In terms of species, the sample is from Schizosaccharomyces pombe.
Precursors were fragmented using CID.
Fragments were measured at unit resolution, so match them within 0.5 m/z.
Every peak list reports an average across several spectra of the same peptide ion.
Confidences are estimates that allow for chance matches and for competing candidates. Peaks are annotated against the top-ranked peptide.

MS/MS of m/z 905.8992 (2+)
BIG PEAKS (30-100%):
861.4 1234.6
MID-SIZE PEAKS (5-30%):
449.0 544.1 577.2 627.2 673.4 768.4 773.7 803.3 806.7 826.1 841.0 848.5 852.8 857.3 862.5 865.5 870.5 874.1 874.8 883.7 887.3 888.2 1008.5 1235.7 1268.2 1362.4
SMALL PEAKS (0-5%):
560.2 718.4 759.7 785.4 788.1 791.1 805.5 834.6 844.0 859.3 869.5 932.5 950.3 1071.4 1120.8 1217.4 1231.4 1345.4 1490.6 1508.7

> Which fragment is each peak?
1234.6 = y_10 | 861.4 = y_7 | 1235.7 = y_10 isotope | 1008.5 = y_8 | 673.4 = y_5 | 577.2 = b_5 | 848.5 = y_14²⁺ | 449.0 = b_4 | 862.5 = y_7 isotope | 803.3 = b_7 | 1508.7 = b_13 | 950.3 = b_8 | 791.1 = y_13²⁺ | 785.4 = b_7-H2O | 560.2 = b_5-NH3 | 1490.6 = b_13-H2O

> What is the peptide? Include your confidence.
DDAM[Oxidation]QPEFSTEQLQR [confident]

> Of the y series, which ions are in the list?
y5, y7, y8, y10, y13 and y14.

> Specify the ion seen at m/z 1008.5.
Ion: y_8. m/z: 1008.5. Corresponds to the last 8 residues (FSTEQLQR), charge 1+.